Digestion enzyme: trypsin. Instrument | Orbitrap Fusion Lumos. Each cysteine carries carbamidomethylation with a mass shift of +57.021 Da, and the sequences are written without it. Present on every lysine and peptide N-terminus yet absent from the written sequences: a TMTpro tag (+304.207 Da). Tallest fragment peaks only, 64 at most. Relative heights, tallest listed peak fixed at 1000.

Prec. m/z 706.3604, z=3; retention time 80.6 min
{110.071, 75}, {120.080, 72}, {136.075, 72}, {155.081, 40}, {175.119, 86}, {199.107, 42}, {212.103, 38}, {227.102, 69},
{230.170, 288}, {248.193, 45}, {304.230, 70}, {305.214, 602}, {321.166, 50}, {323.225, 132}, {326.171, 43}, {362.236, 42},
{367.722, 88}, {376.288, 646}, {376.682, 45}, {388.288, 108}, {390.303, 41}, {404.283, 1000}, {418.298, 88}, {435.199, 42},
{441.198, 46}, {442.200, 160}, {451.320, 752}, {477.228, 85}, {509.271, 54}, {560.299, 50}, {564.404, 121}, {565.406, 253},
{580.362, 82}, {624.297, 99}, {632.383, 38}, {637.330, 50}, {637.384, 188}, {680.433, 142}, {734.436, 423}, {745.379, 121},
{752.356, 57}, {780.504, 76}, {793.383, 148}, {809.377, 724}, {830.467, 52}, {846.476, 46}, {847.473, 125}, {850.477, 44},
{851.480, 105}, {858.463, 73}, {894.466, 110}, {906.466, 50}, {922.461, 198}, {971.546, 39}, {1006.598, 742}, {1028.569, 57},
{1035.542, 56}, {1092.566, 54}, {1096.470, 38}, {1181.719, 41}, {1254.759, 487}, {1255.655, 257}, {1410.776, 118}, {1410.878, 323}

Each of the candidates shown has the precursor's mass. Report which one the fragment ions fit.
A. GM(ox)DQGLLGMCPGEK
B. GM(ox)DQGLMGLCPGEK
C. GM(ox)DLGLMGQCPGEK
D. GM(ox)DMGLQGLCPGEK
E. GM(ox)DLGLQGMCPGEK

(A)
Count the b and y ions that match: 14 for A, 12 for B, 9 for C, 9 for D and 11 for E.

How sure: almost certain, 99%
Peak annotations:
305.214: tag ion
362.236: b1
367.722: y4^2+
451.320: y1
509.271: b2
560.299: b3-CH4SO
580.362: y2
624.297: b3
637.384: y3
734.436: y4
745.379: b5-CH4SO
752.356: b4
809.377: b5
858.463: b6-CH4SO
894.466: y5
922.461: b6
971.546: b7-CH4SO
1028.569: b8-CH4SO
1035.542: b7
1092.566: b8